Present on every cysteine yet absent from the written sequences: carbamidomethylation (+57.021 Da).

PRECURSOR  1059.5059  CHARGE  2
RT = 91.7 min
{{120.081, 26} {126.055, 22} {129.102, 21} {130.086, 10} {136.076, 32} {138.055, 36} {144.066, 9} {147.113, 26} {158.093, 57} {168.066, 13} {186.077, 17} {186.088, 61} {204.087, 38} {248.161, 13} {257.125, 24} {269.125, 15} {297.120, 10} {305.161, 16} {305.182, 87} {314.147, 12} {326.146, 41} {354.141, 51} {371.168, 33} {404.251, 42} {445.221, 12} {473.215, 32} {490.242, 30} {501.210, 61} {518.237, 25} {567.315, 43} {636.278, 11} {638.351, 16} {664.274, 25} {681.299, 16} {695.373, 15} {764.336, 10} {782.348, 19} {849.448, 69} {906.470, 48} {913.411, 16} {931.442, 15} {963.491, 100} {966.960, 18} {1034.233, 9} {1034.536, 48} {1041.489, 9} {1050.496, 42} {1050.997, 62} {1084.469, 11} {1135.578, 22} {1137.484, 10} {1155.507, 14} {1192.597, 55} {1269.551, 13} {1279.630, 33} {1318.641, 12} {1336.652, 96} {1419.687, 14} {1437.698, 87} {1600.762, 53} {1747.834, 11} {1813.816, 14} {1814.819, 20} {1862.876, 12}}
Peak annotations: no ion series assigned
Proposed sequence: unknown

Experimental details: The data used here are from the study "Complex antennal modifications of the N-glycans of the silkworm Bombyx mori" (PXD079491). Sampled organism(s): Bombyx mori. Conditions of this sample: extract: HILIC glycopeptide enrichment, trypsin in-solution digest. Enzyme: trypsin. The measurements used Q Exactive HF as the mass spectrometer and HCD for fragmentation.